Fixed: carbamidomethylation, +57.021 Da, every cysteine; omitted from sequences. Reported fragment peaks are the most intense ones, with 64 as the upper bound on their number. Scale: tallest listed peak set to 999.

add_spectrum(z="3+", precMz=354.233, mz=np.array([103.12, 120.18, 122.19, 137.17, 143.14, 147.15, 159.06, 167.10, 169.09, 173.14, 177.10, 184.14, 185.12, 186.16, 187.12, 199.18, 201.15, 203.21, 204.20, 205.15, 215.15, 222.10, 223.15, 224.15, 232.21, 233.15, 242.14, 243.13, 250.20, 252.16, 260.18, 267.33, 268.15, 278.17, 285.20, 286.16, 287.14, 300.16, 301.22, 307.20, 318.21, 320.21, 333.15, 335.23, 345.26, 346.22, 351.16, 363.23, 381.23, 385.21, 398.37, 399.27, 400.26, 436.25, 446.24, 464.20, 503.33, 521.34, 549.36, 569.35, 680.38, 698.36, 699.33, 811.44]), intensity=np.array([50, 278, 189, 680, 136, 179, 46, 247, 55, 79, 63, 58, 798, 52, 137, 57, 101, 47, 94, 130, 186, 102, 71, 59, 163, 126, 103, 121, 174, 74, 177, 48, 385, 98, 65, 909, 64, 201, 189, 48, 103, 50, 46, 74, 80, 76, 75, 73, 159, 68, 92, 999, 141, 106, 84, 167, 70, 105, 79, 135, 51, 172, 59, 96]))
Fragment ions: 167.10 = y1-H2O+, 185.12 = y1+, 222.10 = a2+, 232.21 = b2-H2O+, 250.20 = b2+, 268.15 = y2-H2O+, 285.20 = y5++, 286.16 = y2+, 335.23 = a3+, 345.26 = b3-H2O+, 363.23 = b3+, 381.23 = y3-H2O+, 399.27 = y3+, 400.26 = y3+ isotope, 549.36 = b5+, 569.35 = y5+, 680.38 = y6-H2O+, 698.36 = y6+, 699.33 = y6+ isotope, 811.44 = y7+
Peptide call: IK(+8)LEGIITR(+10)
Assignment confidence: 99%
Calculated mass: 1059.6771 Da; Explained intensity: 50%; Residues whose order the peaks leave open: I1-K2

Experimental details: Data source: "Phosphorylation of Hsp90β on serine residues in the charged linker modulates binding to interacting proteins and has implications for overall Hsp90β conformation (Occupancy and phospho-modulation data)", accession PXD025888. Sample origin: Homo sapiens. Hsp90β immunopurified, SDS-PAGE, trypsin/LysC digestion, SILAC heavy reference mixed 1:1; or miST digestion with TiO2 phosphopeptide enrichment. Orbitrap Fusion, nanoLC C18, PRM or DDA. The instrument was Orbitrap Fusion. Expect fragment mass errors of up to 0.5 m/z.